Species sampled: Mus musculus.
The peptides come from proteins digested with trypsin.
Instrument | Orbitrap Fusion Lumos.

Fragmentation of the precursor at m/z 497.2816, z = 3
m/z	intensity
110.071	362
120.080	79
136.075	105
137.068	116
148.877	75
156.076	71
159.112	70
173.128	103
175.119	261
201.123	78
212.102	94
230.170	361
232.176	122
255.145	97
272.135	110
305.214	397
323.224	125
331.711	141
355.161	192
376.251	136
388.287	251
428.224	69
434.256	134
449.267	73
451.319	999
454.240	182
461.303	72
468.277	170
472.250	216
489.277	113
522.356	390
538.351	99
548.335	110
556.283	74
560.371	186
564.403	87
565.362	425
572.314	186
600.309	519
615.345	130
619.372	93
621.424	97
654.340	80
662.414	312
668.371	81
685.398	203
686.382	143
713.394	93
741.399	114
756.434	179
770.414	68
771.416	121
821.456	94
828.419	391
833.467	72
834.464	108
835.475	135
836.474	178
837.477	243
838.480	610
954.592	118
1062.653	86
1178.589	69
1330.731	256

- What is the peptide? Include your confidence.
  RDVTQLDPNK(+304.21) - very high

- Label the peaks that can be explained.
  b2	272.135
tag ion	305.214
y3^2+	331.711
y1	451.319
b4-H2O	454.240
b4	472.250
y2-NH3	548.335
y2	565.362
a5	572.314
b5	600.309
y3	662.414
a6	685.398
b6	713.394
b7	828.419